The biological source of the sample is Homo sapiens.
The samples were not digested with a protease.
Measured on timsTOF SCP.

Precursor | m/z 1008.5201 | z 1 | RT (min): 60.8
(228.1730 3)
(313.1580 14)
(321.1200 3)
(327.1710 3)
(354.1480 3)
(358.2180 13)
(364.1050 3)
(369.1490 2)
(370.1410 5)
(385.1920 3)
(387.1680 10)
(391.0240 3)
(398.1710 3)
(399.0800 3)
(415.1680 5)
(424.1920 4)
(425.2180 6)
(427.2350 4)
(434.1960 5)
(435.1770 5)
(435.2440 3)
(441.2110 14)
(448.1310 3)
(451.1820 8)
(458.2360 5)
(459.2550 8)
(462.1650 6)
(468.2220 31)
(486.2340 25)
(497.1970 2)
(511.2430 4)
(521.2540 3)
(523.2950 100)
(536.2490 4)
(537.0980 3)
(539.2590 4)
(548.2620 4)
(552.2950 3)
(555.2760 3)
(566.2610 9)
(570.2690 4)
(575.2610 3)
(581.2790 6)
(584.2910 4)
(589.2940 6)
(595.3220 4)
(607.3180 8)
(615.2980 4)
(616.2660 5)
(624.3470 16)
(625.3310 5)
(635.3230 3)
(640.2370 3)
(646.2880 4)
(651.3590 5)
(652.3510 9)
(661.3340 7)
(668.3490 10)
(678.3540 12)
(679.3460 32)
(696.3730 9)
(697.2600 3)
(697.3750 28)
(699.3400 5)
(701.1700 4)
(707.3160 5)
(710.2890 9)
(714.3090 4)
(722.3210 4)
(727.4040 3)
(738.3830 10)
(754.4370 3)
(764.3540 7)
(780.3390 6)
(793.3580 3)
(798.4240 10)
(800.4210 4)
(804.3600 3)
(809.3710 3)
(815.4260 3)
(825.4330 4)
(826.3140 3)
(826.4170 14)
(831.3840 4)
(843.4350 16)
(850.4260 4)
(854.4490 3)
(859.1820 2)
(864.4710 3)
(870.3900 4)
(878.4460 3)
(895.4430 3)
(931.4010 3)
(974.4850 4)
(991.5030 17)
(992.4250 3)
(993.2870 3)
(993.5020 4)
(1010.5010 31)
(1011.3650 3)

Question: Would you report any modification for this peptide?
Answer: Nope.

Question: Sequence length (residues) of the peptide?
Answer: The peptide is 9 residues long.

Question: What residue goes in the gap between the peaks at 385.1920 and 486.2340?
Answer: The residue matching the gap of 101.0420 is threonine (T), residue mass 101.0477.

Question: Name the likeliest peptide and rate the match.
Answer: {"VGNNTPIFF": "99%"}

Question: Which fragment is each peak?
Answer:
y2	313.1580
int PIF	358.2180
b4	385.1920
int GNNT	387.1680
a5	458.2360
b5-H2O	468.2220
b5	486.2340
y4	523.2950
b6-NH3	566.2610
y5	624.3470
b7-H2O	678.3540
b7-NH3	679.3460
b7	696.3730
y6	738.3830
b8-H2O	825.4330
b8-NH3	826.4170
b8	843.4350
p-NH3	991.5030

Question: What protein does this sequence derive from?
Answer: Catalase (CAT, P04040), residues 146 to 154 (other genes whose proteins hold it: 1).